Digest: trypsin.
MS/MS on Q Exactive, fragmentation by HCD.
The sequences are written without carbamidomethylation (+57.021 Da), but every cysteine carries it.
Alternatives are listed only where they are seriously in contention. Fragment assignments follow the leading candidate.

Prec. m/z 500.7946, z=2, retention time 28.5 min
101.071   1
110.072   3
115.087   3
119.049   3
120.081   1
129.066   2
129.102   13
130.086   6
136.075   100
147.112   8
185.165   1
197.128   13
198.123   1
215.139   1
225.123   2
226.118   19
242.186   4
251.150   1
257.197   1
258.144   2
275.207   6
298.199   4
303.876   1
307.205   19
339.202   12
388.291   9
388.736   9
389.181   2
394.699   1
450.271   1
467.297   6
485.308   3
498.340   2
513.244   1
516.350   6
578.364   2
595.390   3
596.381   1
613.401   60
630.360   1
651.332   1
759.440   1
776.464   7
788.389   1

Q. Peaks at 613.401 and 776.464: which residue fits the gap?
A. The step is 163.063; tyrosine (Y) has residue mass 163.063 and matches it.

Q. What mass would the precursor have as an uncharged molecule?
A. 999.575 Da [(m/z − 1.00728) × 2].

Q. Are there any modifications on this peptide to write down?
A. Yes, this peptide has cyclisation to pyroglutamate on the N-terminus.

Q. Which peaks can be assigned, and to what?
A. 147.112: y1 +K, 275.207: y2 +K, 388.291: y3 +L, 516.350: y4 +Q, 613.401: y5 +P, 307.205: y5^2+, 776.464: y6 +Y, 388.736: y6^2+, 225.123: b2 +(pyro)-QI, 129.102: y1-18, 130.086: y1-17, 257.197: y2-18, 498.340: y4-18, 596.381: y5-17, 759.440: y6-17, 197.128: a2, 198.123: internal PQ-28, 226.118: internal PQ, 242.186: internal LK, 339.202: internal PQL, 389.181: internal YPQ, 467.297: internal PQLK, 101.071: immonium Q, 136.075: immonium Y

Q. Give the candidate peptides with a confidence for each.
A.
#1 (pyro)-QIYPQLKK (confidence 0.99)

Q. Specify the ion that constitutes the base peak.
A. Ion: immonium Y. m/z: 136.075. Corresponds to the immonium ion of tyrosine.

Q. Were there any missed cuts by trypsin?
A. Cleavage did not occur after K7; the total is 1.